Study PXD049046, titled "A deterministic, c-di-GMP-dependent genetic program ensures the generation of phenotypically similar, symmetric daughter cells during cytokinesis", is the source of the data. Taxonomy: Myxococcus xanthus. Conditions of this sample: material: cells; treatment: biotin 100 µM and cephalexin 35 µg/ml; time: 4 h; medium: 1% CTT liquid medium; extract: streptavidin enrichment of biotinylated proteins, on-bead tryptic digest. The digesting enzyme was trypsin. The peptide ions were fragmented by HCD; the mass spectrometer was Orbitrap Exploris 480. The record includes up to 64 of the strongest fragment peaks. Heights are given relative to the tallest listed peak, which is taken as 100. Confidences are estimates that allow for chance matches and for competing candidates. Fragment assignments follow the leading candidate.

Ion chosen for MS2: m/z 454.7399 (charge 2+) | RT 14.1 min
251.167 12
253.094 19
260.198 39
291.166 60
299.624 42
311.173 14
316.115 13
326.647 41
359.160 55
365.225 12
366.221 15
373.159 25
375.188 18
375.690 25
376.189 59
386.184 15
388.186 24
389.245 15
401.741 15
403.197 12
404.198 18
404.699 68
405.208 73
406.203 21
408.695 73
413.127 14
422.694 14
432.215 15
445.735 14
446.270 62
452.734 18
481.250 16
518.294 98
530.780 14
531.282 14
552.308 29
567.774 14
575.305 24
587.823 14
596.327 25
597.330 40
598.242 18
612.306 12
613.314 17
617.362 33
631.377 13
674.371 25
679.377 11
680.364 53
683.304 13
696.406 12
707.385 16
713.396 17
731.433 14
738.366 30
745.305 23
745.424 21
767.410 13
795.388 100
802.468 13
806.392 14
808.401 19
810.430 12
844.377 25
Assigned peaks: 260.198 [y2]; 389.245 [y3]; 445.735 [precursor-H2O²⁺]; 552.308 [y4]; 680.364 [y6]
Best match: EVGAYELK [0.90]
Precursor error: +0.2 ppm
Share of listed intensity explained: 9%
Bonds covered: 4 of 7
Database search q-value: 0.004
Precursor neutral mass: 907.465 Da
Stretches of unproven order: E1-V2, G3-A4, L7-K8
Probably mixed in: GKHC[Carbamidomethyl]DFVINSGK, 3+, precursor 454.56. Ions: 291.166 [y3]; 405.208 [y4]; 518.294 [y5]; 598.242 [b5]; 617.362 [y6]; 745.305 [b6]; 844.377 [b7]